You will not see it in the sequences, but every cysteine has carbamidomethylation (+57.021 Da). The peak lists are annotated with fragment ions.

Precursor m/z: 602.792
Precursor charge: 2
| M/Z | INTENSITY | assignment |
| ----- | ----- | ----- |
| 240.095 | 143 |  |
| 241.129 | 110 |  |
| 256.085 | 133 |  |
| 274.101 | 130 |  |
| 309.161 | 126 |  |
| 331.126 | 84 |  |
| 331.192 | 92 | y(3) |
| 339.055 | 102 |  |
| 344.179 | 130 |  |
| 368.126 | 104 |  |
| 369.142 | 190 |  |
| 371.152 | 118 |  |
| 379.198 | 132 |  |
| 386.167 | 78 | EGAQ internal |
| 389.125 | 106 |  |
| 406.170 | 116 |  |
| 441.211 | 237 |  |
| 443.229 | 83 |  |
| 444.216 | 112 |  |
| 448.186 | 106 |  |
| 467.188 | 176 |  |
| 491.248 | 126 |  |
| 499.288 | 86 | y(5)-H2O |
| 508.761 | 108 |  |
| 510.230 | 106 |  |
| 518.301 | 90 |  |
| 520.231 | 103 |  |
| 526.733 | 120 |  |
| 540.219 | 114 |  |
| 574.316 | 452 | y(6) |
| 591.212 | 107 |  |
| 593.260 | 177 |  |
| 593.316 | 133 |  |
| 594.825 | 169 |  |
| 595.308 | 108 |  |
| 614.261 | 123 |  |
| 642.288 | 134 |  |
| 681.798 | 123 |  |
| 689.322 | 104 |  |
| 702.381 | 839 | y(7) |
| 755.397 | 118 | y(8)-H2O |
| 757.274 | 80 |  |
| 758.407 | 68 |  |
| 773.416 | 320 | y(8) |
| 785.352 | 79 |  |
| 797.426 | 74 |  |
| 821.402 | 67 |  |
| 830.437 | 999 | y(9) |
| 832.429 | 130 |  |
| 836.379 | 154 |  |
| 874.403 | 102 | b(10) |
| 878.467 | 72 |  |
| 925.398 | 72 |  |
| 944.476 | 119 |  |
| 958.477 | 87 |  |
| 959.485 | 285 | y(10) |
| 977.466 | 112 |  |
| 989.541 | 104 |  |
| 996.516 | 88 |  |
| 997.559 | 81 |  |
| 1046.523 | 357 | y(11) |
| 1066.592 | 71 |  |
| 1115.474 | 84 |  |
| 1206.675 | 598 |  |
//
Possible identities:
* ASSEGAQGSVSPK - confident
Chemical formula: C48H81N15O21
Calculated monoisotopic mass: 1203.5731 Da
Bonds covered: 7 of 12
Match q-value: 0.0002

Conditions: Sample origin: Mus musculus. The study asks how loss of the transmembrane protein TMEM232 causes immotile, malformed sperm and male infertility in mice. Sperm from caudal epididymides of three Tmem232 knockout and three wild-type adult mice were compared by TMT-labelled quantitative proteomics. Sample details: material: sperm from caudal epididymis; time: 8 weeks old; multiplexed genotypes: Tmem232 knockout and wild type. The enzyme used for digestion was trypsin. Data were collected on timsTOF Pro. Fragment m/z values are singly charged equivalents where a charge could be assigned, and as recorded otherwise.